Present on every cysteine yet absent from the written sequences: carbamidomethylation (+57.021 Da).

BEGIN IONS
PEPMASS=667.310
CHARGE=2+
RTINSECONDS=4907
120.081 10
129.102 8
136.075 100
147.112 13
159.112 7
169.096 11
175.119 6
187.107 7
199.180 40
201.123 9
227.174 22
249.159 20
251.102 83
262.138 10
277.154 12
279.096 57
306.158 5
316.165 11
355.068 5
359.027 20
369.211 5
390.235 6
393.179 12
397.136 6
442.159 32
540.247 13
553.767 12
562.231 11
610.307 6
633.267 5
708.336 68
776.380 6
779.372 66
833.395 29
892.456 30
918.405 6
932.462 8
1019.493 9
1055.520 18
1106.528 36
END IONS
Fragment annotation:
m/z 136.08: imm Y
m/z 251.10: a2
m/z 708.34: y6
m/z 779.37: y7
m/z 279.10: b2
m/z 442.16: b3
m/z 892.46: y8
m/z 249.16: int YI-CO
m/z 1055.52: y9
m/z 540.25: y4
m/z 147.11: y1
m/z 277.15: int YI
m/z 393.18: y3
m/z 562.23: int PAFMD
m/z 169.10: int AP
m/z 316.17: int PAF
m/z 262.14: y2
m/z 120.08: imm F
m/z 129.10: y1-H2O
Best hit: DYYIAPAFMDK (high)
Mods: none | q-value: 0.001 | Residues the ladder does not order: D1-Y2, P6-A7

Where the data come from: Derived from Marchantia polymorpha. Cleaved with trypsin. The peptide ions were fragmented by HCD; the mass spectrometer was Q Exactive Plus.